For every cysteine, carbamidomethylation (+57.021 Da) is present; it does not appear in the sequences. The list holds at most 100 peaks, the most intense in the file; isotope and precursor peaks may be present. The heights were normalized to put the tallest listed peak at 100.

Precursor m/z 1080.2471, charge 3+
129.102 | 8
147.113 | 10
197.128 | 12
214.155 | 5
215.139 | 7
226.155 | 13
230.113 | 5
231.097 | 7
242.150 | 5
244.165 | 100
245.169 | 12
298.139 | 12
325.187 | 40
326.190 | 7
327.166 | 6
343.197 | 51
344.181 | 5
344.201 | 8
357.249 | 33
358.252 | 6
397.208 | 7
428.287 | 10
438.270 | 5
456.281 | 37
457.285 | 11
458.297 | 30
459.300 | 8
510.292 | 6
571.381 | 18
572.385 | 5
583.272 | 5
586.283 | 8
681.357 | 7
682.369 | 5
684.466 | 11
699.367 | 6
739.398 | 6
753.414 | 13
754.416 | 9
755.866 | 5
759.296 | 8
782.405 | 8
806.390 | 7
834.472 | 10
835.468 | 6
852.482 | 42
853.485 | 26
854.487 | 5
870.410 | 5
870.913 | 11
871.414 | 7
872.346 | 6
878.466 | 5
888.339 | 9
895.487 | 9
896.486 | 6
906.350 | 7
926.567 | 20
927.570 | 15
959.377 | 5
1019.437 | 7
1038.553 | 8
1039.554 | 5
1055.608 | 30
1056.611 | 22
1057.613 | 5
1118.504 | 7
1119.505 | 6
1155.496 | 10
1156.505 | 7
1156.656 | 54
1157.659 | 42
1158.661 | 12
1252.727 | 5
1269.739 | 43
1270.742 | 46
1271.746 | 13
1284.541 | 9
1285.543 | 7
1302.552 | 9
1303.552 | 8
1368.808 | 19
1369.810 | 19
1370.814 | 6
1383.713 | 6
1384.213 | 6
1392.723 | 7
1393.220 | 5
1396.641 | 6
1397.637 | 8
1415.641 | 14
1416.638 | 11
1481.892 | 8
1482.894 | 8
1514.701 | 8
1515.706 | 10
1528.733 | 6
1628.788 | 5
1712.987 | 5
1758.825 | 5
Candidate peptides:
#1 LTQLPEAVGECESLTELVLTENQLLTLPK	99%
Modified residues: only the fixed ones | Formula: C142H240N34O49S | Cleavages seen: 19 of 28 | Source protein: Leucine-rich repeat-containing protein 1 (LRRC1, Q9BTT6) | Protein's organism: Homo sapiens | Observed mass: 3237.719 Da
Matched peaks:
m/z 244.165: y2
m/z 1156.656: y10
m/z 343.197: b3
m/z 1270.742: y11 13C
m/z 1269.739: y11
m/z 852.482: b8
m/z 1157.659: y10 13C
m/z 325.187: b3-H2O
m/z 456.281: b4
m/z 357.249: y3
m/z 1055.608: y9
m/z 458.297: y4
m/z 853.485: b8 13C
m/z 1056.611: y9 13C
m/z 926.567: y8
m/z 1368.808: y12
m/z 1369.810: y12 13C
m/z 571.381: y5
m/z 927.570: y8 13C
m/z 1271.746: y11 13C2
m/z 226.155: y2-H2O
m/z 753.414: b7
m/z 197.128: b2-H2O
m/z 1158.661: y10 13C2
m/z 245.169: y2 13C
m/z 298.139: PEA internal
m/z 457.285: b4 13C
m/z 684.466: y6
m/z 834.472: b8-H2O
m/z 428.287: a4
m/z 147.113: y1
m/z 754.416: b7 13C
m/z 1397.637: b13-H2O 13C
m/z 459.300: y4 13C
m/z 129.102: y1-H2O
m/z 344.201: b3 13C
m/z 1482.894: y13 13C
m/z 1481.892: y13
m/z 1038.553: b10
m/z 231.097: TE internal
m/z 215.139: b2
m/z 397.208: PEAV internal
m/z 326.190: b3-H2O 13C
m/z 1370.814: y12 13C2
m/z 1396.641: b13-H2O
m/z 1383.713: y25-NH3^2+
m/z 358.252: y3 13C
m/z 835.468: b8-H2O 13C
m/z 1384.213: y25-NH3^2+ 13C
m/z 242.150: QL internal
m/z 1057.613: y9 13C2
m/z 583.272: PEAVGE internal
m/z 572.385: y5 13C
m/z 344.181: LTE internal
m/z 438.270: b4-H2O
m/z 1039.554: b10 13C
m/z 230.113: TQ internal
m/z 214.155: QL-CO internal
m/z 1628.788: b15
m/z 854.487: b8 13C2

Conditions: The biological material was derived from Homo sapiens. Conditions of this sample: strain: U2OS; material: cells; genotype: overexpression of TMEM55B-GFP; extract: GFP immunoprecipitation, gel bands. enzyme=trypsin. MS/MS on Orbitrap Fusion Lumos, fragmentation by HCD.